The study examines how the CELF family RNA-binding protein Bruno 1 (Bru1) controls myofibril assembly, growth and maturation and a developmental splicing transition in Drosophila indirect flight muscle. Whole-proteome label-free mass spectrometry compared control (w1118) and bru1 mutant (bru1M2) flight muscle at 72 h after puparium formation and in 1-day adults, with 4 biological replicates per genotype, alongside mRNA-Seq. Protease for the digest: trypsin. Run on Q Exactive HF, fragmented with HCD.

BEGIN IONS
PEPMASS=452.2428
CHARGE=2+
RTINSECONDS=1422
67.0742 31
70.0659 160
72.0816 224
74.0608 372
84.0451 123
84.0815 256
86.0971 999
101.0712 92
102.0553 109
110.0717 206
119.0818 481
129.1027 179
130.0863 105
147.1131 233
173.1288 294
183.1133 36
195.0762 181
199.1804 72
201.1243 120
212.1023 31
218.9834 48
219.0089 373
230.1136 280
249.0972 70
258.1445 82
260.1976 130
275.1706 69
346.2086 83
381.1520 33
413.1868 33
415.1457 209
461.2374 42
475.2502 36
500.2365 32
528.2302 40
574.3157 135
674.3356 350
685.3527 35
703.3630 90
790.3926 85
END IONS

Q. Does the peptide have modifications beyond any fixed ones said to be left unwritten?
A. No, there is none to report.

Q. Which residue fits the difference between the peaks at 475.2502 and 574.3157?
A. It works out to 99.0655, which fits valine (V) (residue mass 99.0684).

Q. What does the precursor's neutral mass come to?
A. 902.471 Da, found by subtracting 1.00728 from the m/z and multiplying the difference by 2.

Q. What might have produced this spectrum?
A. LSEVEAQK (99%)

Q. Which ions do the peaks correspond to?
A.
| m/z | ion |
|---|---|
| 147.1131 | y1 |
| 275.1706 | y2 |
| 346.2086 | y3 |
| 475.2502 | y4 |
| 574.3157 | y5 |
| 703.3630 | y6 |
| 790.3926 | y7 |
| 201.1243 | b2 |
| 129.1027 | y1-H2O |
| 130.0863 | y1-NH3 |
| 258.1445 | y2-NH3 |
| 685.3527 | y6-H2O |
| 183.1133 | b2-H2O |
| 173.1288 | a2 |
| 72.0816 | immonium V |
| 84.0451 | immonium E-H2O |
| 84.0815 | immonium K-NH3 |
| 86.0971 | immonium L/I |
| 101.0712 | immonium Q |
| 102.0553 | immonium E |